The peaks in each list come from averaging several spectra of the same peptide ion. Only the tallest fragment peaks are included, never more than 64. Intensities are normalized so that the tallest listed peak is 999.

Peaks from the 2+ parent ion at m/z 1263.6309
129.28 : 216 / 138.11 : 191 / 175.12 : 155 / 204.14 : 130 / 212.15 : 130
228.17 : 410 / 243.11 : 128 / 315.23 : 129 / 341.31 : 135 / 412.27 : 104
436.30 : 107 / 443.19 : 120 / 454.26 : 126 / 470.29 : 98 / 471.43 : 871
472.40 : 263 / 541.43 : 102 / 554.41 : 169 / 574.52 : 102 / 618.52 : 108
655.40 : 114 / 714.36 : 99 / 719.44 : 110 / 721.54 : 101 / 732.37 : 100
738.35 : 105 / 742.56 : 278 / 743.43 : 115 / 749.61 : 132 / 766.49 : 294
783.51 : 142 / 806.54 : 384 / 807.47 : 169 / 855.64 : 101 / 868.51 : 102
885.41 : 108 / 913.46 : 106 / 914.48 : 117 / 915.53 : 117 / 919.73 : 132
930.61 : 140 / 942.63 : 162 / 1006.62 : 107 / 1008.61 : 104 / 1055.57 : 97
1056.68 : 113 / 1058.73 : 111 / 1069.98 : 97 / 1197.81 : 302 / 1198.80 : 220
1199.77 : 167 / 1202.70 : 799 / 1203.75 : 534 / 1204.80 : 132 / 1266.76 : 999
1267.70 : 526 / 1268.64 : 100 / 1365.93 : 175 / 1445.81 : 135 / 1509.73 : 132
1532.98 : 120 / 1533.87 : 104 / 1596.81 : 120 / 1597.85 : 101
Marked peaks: y1-18 = 129.28 | b2 = 228.17 | b3 = 341.31 | b4 = 412.27 | y4 = 471.43 | y4 13C = 472.40 | b5 = 541.43 | y5 = 618.52 | b6 = 655.40 | y6 = 719.44 | b7-17 = 766.49 | b7 = 783.51 | y7 = 806.54 | y7 13C = 807.47 | b8-17 = 913.46 | y8 = 919.73 | b8 = 930.61 | y9 = 1006.62 | b10-18 = 1056.68 | y11 = 1266.76 | y11 13C = 1267.70 | y12 = 1365.93 | y14 = 1509.73 | y15 = 1596.81 | y15 13C = 1597.85
Putative IDs:
#1 LNLAENQFSGSVPYSISTM[Oxidation]PNIK - 99%
PTMs: oxidation on M19; Elemental formula: C111H176N28O37S; Monoisotopic mass: 2525.2472 Da; Explained intensity: 49%; Residues the ladder does not order: L1-N2, G10-S11, P13-Y14, P20-K23

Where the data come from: The material is from Zea mays. The fragments were produced by HCD. Fragment masses are of low resolution, good to about 0.5 m/z.